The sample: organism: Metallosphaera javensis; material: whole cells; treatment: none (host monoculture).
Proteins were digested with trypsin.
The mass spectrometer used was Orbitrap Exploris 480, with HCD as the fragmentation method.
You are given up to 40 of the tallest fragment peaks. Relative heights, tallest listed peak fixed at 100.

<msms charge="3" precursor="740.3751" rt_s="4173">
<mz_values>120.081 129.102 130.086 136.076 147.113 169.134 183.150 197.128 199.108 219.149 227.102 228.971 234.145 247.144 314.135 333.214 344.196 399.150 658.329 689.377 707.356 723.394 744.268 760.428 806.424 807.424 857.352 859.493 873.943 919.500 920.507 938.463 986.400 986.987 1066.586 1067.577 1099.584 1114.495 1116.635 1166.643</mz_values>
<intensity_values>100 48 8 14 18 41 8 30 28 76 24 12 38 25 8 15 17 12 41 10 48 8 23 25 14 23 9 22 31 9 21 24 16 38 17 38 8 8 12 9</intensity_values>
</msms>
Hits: {"VFPEGDETDLEKVANELVSK": 0.99}
Molecular formula: C97H155N23O36
Calculated mass: 2218.1005 Da
Error: +1.3 ppm
Bonds covered: 12 of 19
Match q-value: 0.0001
What each peak is:
Imm-F 120.081
y(1)-H2O 129.102
y(1)-NH3 130.086
y(1) 147.113
internal PE-CO 199.108
a(2) 219.149
internal PE 227.102
y(2) 234.145
b(2) 247.144
y(3) 333.214
b(3) 344.196
internal PEGD 399.150
y(18)+++ 658.329
y(6) 689.377
y(19)+++ 707.356
y(13)++ 723.394
y(7) 760.428
y(8) 859.493
y(16)++ 873.943
y(17)++ 938.463
y(18)++ 986.987
y(10) 1116.635